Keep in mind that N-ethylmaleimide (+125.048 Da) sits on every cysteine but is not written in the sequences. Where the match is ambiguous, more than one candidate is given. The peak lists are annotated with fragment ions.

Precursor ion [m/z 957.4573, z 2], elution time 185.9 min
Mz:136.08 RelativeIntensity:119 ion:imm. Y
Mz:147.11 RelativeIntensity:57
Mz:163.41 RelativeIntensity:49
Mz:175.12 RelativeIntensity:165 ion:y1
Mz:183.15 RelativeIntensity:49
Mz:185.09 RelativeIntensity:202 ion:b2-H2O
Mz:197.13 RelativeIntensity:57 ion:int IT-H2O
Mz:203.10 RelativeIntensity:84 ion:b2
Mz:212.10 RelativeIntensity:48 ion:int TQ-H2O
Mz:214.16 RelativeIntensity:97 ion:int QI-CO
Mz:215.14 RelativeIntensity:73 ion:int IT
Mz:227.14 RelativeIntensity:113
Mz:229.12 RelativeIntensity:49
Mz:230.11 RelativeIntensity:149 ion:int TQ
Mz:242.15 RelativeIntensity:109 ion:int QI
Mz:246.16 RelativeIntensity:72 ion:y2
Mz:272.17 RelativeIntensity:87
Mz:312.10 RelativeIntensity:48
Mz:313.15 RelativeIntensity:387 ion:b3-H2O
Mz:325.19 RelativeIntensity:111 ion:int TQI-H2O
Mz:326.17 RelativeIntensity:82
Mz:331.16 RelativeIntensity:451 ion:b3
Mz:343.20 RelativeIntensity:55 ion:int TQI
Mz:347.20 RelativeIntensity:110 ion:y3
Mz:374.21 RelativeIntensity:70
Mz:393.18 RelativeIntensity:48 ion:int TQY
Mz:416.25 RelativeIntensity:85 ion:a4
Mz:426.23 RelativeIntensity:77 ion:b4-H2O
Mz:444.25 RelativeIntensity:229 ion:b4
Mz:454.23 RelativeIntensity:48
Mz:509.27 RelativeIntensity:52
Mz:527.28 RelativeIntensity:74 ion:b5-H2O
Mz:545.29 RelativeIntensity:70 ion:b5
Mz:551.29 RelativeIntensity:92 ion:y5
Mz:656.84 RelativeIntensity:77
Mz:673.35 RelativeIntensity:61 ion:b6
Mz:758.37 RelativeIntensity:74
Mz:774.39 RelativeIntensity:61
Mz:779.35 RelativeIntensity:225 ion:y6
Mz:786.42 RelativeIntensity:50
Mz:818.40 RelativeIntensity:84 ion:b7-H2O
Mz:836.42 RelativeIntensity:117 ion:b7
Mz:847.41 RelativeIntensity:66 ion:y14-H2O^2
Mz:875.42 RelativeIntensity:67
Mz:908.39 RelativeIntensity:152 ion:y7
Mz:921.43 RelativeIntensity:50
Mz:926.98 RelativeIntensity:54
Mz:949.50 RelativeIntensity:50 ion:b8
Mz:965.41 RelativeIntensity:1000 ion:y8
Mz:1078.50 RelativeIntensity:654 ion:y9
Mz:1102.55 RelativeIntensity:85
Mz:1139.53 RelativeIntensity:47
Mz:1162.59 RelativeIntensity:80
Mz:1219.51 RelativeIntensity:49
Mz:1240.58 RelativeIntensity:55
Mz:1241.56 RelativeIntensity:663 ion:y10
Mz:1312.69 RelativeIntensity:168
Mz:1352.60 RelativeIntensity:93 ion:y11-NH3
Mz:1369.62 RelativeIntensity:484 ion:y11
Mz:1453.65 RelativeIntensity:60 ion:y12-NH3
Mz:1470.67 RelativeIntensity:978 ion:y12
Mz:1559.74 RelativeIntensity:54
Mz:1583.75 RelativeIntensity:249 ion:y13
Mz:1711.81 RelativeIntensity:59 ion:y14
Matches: {"TTQITQYLGECGFTAR": "firm"}
Calculated monoisotopic mass: 1912.8989 Da
Precursor error: +0.6 ppm
Share of listed intensity explained: 83%
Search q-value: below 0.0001
Species: Drosophila melanogaster
Neutral mass: 1912.900 Da

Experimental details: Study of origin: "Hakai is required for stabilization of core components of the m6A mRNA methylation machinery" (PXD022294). Species: Drosophila melanogaster. Sample conditions: strain: S2R+; material: cells; genotype: control knockdown (lacZ dsRNA). The proteins underwent trypsin digestion. For these measurements the instrument was Q Exactive Plus and fragmentation was done by HCD.